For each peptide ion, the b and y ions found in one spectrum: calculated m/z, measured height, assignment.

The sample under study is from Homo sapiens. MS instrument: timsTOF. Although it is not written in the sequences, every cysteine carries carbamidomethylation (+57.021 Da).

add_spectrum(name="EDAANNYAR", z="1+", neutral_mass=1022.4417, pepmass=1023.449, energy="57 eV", peak_list=[(387.151, 100, "b4+"), (409.219, 87, "y3+"), (615.237, 62, "b6+"), (779.379, 54, "y7+"), (894.406, 9, "y8+")])

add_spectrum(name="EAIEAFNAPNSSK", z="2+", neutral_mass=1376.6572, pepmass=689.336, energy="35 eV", peak_list=[(314.171, 39, "b3+"), (321.177, 58, "y3+"), (435.220, 73, "y4+"), (443.214, 25, "b4+"), (532.273, 52, "y5+"), (603.310, 51, "y6+"), (661.319, 37, "b6+"), (717.353, 64, "y7+"), (846.399, 100, "b8+"), (864.421, 67, "y8+"), (935.458, 39, "y9+"), (1064.501, 17, "y10+"), (1177.585, 26, "y11+")])

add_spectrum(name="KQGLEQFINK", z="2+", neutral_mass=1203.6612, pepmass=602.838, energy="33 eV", peak_list=[(257.161, 56, "b2+"), (261.156, 100, "y2+"), (314.182, 84, "b3+"), (374.240, 77, "y3+"), (521.308, 89, "y4+"), (556.309, 41, "b5+"), (649.367, 90, "y5+"), (684.367, 90, "b6+"), (778.409, 19, "y6+"), (831.436, 42, "b7+"), (944.520, 98, "b8+"), (948.515, 100, "y8+"), (1058.563, 8, "b9+"), (1076.573, 32, "y9+")])

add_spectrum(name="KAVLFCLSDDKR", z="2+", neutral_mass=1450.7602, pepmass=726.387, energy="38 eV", peak_list=[(303.214, 43, "y2+"), (412.292, 45, "b4+"), (418.241, 64, "y3+"), (559.360, 52, "b5+"), (719.391, 85, "b6+"), (733.384, 40, "y6+"), (832.475, 69, "b7+"), (893.415, 100, "y7+"), (1034.534, 24, "b9+"), (1040.483, 85, "y8+"), (1149.561, 45, "b10+"), (1153.567, 97, "y9+"), (1252.635, 17, "y10+"), (1323.673, 40, "y11+")])

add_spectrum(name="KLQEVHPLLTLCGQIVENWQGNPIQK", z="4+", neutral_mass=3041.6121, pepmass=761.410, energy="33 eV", peak_list=[(485.308, 47, "y4+"), (499.287, 22, "b4+"), (529.821, 45, "b9++"), (542.780, 38, "y9++"), (580.345, 42, "b10++"), (598.356, 38, "b5+"), (599.351, 60, "y5+"), (656.373, 35, "y6+"), (716.903, 62, "b12++"), (735.415, 52, "b6+"), (784.431, 33, "y7+"), (809.443, 100, "b14++"), (832.468, 15, "b7+"), (865.985, 73, "b15++"), (970.510, 31, "y8+"), (1037.062, 50, "b18++"), (1084.553, 37, "y9+"), (1213.596, 22, "y10+"), (1279.663, 40, "b22++"), (1312.664, 49, "y11+")])

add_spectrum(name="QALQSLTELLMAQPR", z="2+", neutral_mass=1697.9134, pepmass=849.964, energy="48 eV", peak_list=[(441.246, 59, "b4+"), (471.267, 75, "y4+"), (602.308, 29, "y5+"), (715.392, 100, "y6+"), (828.476, 33, "y7+"), (957.519, 65, "y8+"), (1058.566, 75, "y9+"), (1258.682, 51, "y11+"), (1386.741, 11, "y12+")])

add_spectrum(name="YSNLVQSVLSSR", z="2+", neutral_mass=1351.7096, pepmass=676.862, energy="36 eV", peak_list=[(262.151, 20, "y2+"), (349.183, 17, "y3+"), (365.146, 84, "b3+"), (462.267, 46, "y4+"), (478.230, 21, "b4+"), (561.336, 18, "y5+"), (577.298, 23, "b5+"), (648.367, 63, "y6+"), (705.357, 30, "b6+"), (776.426, 100, "y7+"), (792.389, 7, "b7+"), (875.495, 59, "y8+"), (891.457, 18, "b8+"), (988.579, 51, "y9+"), (1004.541, 4, "b9+"), (1102.621, 12, "y10+"), (1189.654, 19, "y11+")])

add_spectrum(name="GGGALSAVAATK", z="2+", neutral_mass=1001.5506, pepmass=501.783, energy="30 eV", peak_list=[(248.160, 37, "y2+"), (319.198, 31, "y3+"), (390.235, 19, "y4+"), (489.303, 32, "y5+"), (560.340, 38, "y6+"), (647.372, 100, "y7+"), (684.367, 24, "b9+"), (755.405, 14, "b10+"), (760.456, 30, "y8+"), (831.493, 40, "y9+"), (888.515, 17, "y10+"), (945.536, 4, "y11+")])

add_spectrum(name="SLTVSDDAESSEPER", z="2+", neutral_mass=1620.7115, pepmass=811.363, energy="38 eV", peak_list=[(302.171, 77, "b3+"), (401.214, 49, "y3+"), (401.239, 25, "b4+"), (488.271, 67, "b5+"), (530.257, 55, "y4+"), (617.289, 34, "y5+"), (704.321, 100, "y6+"), (789.362, 63, "b8+"), (833.364, 62, "y7+"), (918.405, 38, "b9+"), (1019.428, 25, "y9+"), (1092.469, 22, "b11+"), (1134.455, 34, "y10+"), (1221.487, 50, "y11+"), (1221.512, 34, "b12+"), (1320.555, 16, "y12+"), (1421.603, 34, "y13+")])